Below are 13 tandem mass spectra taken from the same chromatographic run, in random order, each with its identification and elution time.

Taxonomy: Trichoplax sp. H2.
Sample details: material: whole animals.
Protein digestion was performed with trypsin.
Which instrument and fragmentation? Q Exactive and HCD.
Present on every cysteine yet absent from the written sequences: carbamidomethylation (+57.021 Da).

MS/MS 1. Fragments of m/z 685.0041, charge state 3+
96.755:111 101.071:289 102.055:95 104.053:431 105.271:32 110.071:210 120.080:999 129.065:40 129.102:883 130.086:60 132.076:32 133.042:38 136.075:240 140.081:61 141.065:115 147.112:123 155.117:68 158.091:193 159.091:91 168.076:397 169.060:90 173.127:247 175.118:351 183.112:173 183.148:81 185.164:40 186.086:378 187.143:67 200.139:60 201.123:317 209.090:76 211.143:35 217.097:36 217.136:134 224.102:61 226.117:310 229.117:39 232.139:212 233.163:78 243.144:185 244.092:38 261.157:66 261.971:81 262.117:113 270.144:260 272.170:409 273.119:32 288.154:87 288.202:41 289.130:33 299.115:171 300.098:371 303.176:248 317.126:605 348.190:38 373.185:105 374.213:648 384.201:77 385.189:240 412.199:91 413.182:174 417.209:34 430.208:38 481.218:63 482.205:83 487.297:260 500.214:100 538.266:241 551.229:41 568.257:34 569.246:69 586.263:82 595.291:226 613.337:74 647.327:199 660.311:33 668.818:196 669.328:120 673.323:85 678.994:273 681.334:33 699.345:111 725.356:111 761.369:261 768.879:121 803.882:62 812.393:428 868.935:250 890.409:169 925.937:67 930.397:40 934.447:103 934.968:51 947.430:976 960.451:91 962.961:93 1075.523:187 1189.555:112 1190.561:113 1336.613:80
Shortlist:
- QGMLSSLFNKGENCIAAGR (secure, 99%)
Assigned peaks: 175.118 y1 | 232.139 y2 | 303.176 y3 | 374.213 y4 | 487.297 y5 | 647.327 y6 | 761.369 y7 | 890.409 y8 | 947.430 y9 | 1075.523 y10 | 538.266 y10^2 | 1189.555 y11 | 595.291 y11^2 | 668.818 y12^2 | 725.356 y13^2 | 768.879 y14^2 | 812.393 y15^2 | 868.935 y16^2 | 934.447 y17^2 | 962.961 y18^2 | 186.086 b2 | 317.126 b3 | 430.208 b4 | 930.397 y9-NH3 | 660.311 y12-NH3^2 | 803.882 y15-NH3^2 | 925.937 y17-NH3^2 | 168.076 b2-H2O | 169.060 b2-NH3 | 299.115 b3-H2O | 300.098 b3-NH3 | 412.199 b4-H2O | 413.182 b4-NH3 | 500.214 b5-NH3 | 586.263 b6-H2O | 699.345 b7-H2O | 960.451 b9-H2O | 101.071 a1 | 158.091 a2 | 289.130 a3 | 678.994 parent-H2O^3 | 129.065 AG internal | 173.127 LS-CO internal | 183.112 LS-H2O internal | 201.123 LS internal | 233.163 LF-CO internal | 243.144 NK internal | 244.092 EN internal | 261.157 LF internal | 262.117 FN internal | 270.144 LSS-H2O internal | 288.154 LSS internal | 348.190 SLF internal | 102.055 immonium E | 104.053 immonium M | 120.080 immonium F | 133.042 immonium C(cam) | 1190.561 y11 iso1
tR = 397.4 min

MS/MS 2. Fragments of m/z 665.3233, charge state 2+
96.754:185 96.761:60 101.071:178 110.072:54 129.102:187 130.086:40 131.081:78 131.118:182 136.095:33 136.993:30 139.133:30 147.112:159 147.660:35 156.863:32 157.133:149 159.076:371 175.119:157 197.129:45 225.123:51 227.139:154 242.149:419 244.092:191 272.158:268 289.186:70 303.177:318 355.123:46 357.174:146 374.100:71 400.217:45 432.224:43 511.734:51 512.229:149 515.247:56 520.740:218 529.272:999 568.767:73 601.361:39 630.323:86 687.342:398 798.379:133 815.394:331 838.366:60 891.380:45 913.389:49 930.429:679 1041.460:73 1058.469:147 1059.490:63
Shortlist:
- SALQDQGTPEQR (secure, 99%)
Assigned peaks: 175.119 y1 | 303.177 y2 | 432.224 y3 | 529.272 y4 | 630.323 y5 | 687.342 y6 | 815.394 y7 | 930.429 y8 | 1058.469 y9 | 159.076 b2 | 272.158 b3 | 400.217 b4 | 515.247 b5 | 798.379 y7-NH3 | 913.389 y8-NH3 | 1041.460 y9-NH3 | 520.740 y9-H2O^2 | 131.081 a2 | 242.149 LQ internal | 244.092 QD internal | 357.174 LQD internal | 101.071 immonium Q
tR = 50.9 min

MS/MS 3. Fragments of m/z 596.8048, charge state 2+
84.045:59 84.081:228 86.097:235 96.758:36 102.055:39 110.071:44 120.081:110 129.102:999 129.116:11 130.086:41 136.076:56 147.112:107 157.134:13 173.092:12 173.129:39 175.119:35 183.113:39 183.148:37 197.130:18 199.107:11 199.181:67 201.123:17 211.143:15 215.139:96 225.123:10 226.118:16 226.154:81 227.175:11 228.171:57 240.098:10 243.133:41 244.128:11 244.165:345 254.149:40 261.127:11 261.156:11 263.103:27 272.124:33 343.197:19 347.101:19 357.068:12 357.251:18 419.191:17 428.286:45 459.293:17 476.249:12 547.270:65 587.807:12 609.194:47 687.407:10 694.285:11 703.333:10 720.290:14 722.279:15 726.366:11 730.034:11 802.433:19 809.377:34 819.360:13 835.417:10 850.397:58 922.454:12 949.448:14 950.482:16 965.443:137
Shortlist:
- VKDFCDALPK (secure, 99%)
Assigned peaks: 147.112 y1 | 244.165 y2 | 357.251 y3 | 428.286 y4 | 703.333 y6 | 850.397 y7 | 965.443 y8 | 547.270 y9^2 | 228.171 b2 | 343.197 b3 | 949.448 b8 | 129.102 y1-H2O | 130.086 y1-NH3 | 226.154 y2-H2O | 211.143 b2-NH3 | 587.807 parent-H2O^2 | 347.101 CDA internal | 84.081 immonium K-NH3 | 86.097 immonium L/I | 120.081 immonium F
tR = 104.1 min

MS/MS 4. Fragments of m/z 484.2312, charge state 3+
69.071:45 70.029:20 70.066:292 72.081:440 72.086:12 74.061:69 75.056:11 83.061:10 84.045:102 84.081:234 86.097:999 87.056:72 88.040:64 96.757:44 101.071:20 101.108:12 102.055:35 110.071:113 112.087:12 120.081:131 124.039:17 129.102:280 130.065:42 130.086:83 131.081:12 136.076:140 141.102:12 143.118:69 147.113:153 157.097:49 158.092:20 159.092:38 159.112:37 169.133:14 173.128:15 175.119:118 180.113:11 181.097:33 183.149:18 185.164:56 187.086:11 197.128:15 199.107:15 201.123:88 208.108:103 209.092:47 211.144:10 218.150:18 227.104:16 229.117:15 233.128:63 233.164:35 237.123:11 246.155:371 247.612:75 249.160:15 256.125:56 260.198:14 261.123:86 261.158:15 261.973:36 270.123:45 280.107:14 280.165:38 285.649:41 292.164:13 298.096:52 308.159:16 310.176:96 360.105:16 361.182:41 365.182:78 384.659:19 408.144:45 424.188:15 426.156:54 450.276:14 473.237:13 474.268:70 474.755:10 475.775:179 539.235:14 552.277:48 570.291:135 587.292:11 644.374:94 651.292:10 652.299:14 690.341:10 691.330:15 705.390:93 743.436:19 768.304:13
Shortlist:
- HCQINDLPYYK (secure, 99%)
Assigned peaks: 147.113 y1 | 74.061 y1^2 | 310.176 y2 | 473.237 y3 | 237.123 y3^2 | 570.291 y4 | 285.649 y4^2 | 298.096 b2 | 426.156 b3 | 539.235 b4 | 270.123 b4^2 | 768.304 b6 | 384.659 b6^2 | 129.102 y1-H2O | 130.086 y1-NH3 | 292.164 y2-H2O | 552.277 y4-H2O | 408.144 b3-H2O | 424.188 PYY internal | 70.066 immonium P | 84.045 immonium Q-NH3 | 84.081 immonium K-NH3 | 86.097 immonium L/I | 87.056 immonium N | 88.040 immonium D | 101.071 immonium Q | 101.108 immonium K | 110.071 immonium H | 136.076 immonium Y
Probable co-eluting peptide: QPVGLIDAR [z=2] - 175.119 y1 | 246.155 y2 | 361.182 y3 | 474.268 y4 | 644.374 y6 | 743.436 y7
tR = 110.9 min

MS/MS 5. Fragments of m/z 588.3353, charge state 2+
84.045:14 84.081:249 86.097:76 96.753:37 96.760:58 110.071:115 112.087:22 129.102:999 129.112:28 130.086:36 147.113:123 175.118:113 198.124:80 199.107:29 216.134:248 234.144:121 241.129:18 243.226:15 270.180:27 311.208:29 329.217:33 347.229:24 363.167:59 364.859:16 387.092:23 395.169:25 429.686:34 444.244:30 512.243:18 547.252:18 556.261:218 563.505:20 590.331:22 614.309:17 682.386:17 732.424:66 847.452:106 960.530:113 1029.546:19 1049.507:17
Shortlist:
- SKLDKQELSK (secure, 99%)
Assigned peaks: 147.113 y1 | 234.144 y2 | 347.229 y3 | 732.424 y6 | 847.452 y7 | 960.530 y8 | 216.134 b2 | 329.217 b3 | 444.244 b4 | 1029.546 b9 | 129.102 y1-H2O | 130.086 y1-NH3 | 198.124 b2-H2O | 199.107 b2-NH3 | 311.208 b3-H2O | 682.386 b6-H2O | 84.045 immonium E-H2O | 84.081 immonium K-NH3 | 86.097 immonium L/I
tR = 37.7 min

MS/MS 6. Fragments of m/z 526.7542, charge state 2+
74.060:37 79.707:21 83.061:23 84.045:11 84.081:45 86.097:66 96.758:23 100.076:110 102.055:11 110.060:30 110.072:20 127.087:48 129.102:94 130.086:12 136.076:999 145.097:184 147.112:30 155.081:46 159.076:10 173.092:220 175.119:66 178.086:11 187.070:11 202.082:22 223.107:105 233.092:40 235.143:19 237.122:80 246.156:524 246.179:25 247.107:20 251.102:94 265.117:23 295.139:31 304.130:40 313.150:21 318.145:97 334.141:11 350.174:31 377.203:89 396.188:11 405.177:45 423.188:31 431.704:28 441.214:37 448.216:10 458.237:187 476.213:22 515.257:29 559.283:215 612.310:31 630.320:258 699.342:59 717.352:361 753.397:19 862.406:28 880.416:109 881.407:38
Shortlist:
- ATYSATPDAR (secure, 99%)
Assigned peaks: 175.119 y1 | 246.156 y2 | 458.237 y4 | 559.283 y5 | 630.320 y6 | 717.352 y7 | 880.416 y8 | 173.092 b2 | 423.188 b4 | 441.214 y4-NH3 | 612.310 y6-H2O | 699.342 y7-H2O | 350.174 y7-H2O^2 | 862.406 y8-H2O | 431.704 y8-H2O^2 | 155.081 b2-H2O | 318.145 b3-H2O | 405.177 b4-H2O | 476.213 b5-H2O | 145.097 a2 | 159.076 SA internal | 187.070 DA internal | 223.107 YS-CO internal | 233.092 YS-H2O internal | 237.122 TY-CO internal | 247.107 TY-H2O internal | 251.102 YS internal | 265.117 TY internal | 74.060 immonium T | 136.076 immonium Y
tR = 49.4 min

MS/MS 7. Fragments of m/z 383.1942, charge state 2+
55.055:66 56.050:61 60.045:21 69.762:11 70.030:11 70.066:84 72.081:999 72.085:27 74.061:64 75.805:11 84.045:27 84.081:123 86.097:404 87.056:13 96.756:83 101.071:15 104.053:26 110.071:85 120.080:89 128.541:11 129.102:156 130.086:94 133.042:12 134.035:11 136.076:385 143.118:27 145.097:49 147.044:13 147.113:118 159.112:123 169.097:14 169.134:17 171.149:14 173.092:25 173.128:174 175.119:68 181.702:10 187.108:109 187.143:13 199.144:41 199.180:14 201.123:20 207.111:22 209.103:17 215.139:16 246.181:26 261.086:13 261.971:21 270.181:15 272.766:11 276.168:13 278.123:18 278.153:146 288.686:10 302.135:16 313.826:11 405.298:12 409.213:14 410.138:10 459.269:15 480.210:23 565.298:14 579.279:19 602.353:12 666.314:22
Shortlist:
- VSVSDMK (secure, 98%)
Assigned peaks: 147.113 y1 | 278.153 y2 | 480.210 y4 | 579.279 y5 | 666.314 y6 | 187.108 b2 | 129.102 y1-H2O | 130.086 y1-NH3 | 169.097 b2-H2O | 159.112 a2 | 302.135 VSD internal | 60.045 immonium S | 72.081 immonium V | 84.081 immonium K-NH3 | 104.053 immonium M
tR = 55.5 min

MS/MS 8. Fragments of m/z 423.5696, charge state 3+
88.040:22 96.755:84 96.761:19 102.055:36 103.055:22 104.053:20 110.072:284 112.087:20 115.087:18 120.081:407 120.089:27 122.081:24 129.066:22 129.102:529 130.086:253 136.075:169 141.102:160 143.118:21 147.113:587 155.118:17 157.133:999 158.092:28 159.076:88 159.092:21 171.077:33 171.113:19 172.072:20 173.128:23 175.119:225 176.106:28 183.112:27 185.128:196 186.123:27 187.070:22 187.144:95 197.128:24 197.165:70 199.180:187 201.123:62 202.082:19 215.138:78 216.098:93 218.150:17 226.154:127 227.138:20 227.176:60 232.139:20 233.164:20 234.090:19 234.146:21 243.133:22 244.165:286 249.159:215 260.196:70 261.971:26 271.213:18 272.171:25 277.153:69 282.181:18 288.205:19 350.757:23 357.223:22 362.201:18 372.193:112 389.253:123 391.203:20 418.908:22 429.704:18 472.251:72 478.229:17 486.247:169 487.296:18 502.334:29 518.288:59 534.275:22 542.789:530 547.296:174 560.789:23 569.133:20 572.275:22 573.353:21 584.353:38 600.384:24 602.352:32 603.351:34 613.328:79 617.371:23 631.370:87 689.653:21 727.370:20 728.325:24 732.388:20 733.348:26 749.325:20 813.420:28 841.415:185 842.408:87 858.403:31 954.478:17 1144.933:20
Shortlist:
- AILIDRDNNPK (secure, 99%)
Assigned peaks: 147.113 y1 | 244.165 y2 | 472.251 y4 | 372.193 y6^2 | 858.403 y7 | 429.704 y7^2 | 486.247 y8^2 | 542.789 y9^2 | 185.128 b2 | 129.102 y1-H2O | 130.086 y1-NH3 | 226.154 y2-H2O | 227.138 y2-NH3 | 534.275 y9-NH3^2 | 157.133 a2 | 88.040 immonium D | 112.087 immonium R-NH3
tR = 65.7 min

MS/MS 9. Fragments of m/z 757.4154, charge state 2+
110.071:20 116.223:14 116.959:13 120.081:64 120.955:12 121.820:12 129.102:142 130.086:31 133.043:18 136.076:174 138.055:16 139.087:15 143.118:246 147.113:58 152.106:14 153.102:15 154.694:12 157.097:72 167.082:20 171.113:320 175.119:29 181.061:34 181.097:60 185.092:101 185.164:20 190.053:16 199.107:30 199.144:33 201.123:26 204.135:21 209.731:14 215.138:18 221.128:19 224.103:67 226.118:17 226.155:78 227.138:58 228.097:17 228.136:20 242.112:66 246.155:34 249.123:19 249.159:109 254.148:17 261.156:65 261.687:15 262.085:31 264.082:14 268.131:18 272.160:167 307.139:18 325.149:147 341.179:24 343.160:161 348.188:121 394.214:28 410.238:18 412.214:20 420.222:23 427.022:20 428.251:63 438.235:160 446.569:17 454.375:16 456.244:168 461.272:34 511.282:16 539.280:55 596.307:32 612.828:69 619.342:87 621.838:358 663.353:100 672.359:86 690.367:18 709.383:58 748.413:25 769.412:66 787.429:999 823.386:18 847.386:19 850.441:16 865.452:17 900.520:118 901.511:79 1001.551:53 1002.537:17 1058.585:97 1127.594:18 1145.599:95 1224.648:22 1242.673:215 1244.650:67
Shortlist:
- GLTPSGTLPAGTLSGGK (secure, 99%)
Assigned peaks: 147.113 y1 | 204.135 y2 | 261.156 y3 | 348.188 y4 | 461.272 y5 | 619.342 y7 | 787.429 y9 | 394.214 y9^2 | 900.520 y10 | 1001.551 y11 | 1058.585 y12 | 1242.673 y14 | 621.838 y14^2 | 672.359 y15^2 | 171.113 b2 | 272.160 b3 | 456.244 b5 | 129.102 y1-H2O | 130.086 y1-NH3 | 769.412 y9-H2O | 1127.594 y13-H2O | 1224.648 y14-H2O | 612.828 y14-H2O^2 | 663.353 y15-H2O^2 | 153.102 b2-H2O | 254.148 b3-H2O | 438.235 b5-H2O | 596.307 b7-H2O | 709.383 b8-H2O | 143.118 a2 | 428.251 a5 | 748.413 parent-H2O^2 | 157.097 PS-CO internal | 167.082 PS-H2O internal | 181.097 TP-H2O internal | 185.092 PS internal | 199.107 TP internal | 201.123 LS internal | 215.138 LT internal | 224.103 PSG-H2O internal | 226.118 PAG internal | 242.112 PSG internal | 343.160 TPSG internal
tR = 168.8 min

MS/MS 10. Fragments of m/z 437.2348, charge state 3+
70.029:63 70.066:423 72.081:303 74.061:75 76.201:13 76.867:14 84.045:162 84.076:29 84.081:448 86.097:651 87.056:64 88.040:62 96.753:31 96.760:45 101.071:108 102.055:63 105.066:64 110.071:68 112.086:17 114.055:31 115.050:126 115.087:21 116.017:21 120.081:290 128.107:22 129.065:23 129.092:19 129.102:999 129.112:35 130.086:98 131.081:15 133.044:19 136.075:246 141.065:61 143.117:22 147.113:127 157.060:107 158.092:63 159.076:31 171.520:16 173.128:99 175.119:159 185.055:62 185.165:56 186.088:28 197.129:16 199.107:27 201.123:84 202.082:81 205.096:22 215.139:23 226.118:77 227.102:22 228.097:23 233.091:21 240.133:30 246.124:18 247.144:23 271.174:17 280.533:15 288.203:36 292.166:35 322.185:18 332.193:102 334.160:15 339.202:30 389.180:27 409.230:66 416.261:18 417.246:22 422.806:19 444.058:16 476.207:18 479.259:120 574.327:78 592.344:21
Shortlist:
- SNYKPQLFGQK (secure, 99%)
Assigned peaks: 147.113 y1 | 74.061 y1^2 | 332.193 y3 | 479.259 y4 | 240.133 y4^2 | 592.344 y5 | 409.230 y7^2 | 202.082 b2 | 129.102 y1-H2O | 130.086 y1-NH3 | 185.055 b2-NH3 | 476.207 b4-NH3 | 339.202 PQL internal | 70.066 immonium P | 84.045 immonium Q-NH3 | 84.081 immonium K-NH3 | 86.097 immonium L/I | 87.056 immonium N | 101.071 immonium Q | 120.081 immonium F | 136.075 immonium Y
tR = 81.0 min

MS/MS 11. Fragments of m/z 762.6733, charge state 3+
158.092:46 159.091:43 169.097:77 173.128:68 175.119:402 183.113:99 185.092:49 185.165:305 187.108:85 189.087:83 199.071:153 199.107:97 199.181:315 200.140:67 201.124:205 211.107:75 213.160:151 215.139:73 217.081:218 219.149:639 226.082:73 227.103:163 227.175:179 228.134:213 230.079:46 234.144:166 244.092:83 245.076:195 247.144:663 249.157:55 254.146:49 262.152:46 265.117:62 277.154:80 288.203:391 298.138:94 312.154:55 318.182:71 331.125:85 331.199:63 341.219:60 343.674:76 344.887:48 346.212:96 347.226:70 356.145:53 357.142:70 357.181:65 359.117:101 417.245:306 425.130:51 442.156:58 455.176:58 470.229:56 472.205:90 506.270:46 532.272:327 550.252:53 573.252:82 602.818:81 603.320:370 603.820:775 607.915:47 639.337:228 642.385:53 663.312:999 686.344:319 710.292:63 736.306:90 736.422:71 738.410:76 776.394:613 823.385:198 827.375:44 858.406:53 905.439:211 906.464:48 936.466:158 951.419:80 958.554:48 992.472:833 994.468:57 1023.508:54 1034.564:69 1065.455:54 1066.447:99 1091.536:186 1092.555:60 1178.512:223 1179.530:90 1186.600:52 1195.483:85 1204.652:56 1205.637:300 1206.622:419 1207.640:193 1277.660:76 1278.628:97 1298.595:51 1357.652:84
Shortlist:
- LNEDTYTNDEVSEIMDELR (secure, 99%)
Assigned peaks: 175.119 y1 | 288.203 y2 | 417.245 y3 | 532.272 y4 | 663.312 y5 | 776.394 y6 | 905.439 y7 | 992.472 y8 | 1091.536 y9 | 228.134 b2 | 357.181 b3 | 472.205 b4 | 573.252 b5 | 736.306 b6 | 1195.483 b10 | 158.092 y1-NH3 | 211.107 b2-NH3 | 455.176 b4-NH3 | 200.140 a2 | 331.125 TND internal | 359.117 NED internal
tR = 385.6 min

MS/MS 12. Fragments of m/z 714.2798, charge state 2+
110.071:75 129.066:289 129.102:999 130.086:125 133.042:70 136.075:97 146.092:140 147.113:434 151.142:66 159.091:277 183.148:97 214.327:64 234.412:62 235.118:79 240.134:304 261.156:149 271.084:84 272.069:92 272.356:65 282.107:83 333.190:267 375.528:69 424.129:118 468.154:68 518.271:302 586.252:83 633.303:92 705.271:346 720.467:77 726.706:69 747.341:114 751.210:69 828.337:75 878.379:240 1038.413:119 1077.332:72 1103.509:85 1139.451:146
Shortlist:
- QCTCMNDGQWK (secure, 99%)
Assigned peaks: 147.113 y1 | 333.190 y2 | 518.271 y4 | 633.303 y5 | 747.341 y6 | 878.379 y7 | 1038.413 y8 | 1139.451 y9 | 129.102 y1-H2O | 130.086 y1-NH3 | 271.084 b2-H2O | 272.069 b2-NH3 | 705.271 parent-H2O^2 | 133.042 immonium C(cam) | 159.091 immonium W
tR = 68.7 min

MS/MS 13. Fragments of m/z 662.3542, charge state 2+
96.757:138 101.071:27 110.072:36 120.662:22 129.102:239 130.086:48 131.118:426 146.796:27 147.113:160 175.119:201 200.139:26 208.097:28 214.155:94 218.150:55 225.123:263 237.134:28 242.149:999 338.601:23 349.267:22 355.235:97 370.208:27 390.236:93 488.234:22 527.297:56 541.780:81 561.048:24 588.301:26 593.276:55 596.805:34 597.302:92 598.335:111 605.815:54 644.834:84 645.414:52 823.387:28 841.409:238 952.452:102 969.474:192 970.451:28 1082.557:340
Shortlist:
- IQLQNEAHTAAK (secure, 99%)
Assigned peaks: 147.113 y1 | 218.150 y2 | 390.236 y4 | 527.297 y5 | 598.335 y6 | 841.409 y8 | 969.474 y9 | 1082.557 y10 | 541.780 y10^2 | 605.815 y11^2 | 242.149 b2 | 355.235 b3 | 129.102 y1-H2O | 130.086 y1-NH3 | 200.139 y2-H2O | 952.452 y9-NH3 | 596.805 y11-H2O^2 | 597.302 y11-NH3^2 | 225.123 b2-NH3 | 214.155 a2 | 370.208 QLQ internal | 101.071 immonium Q | 110.072 immonium H
tR = 51.4 min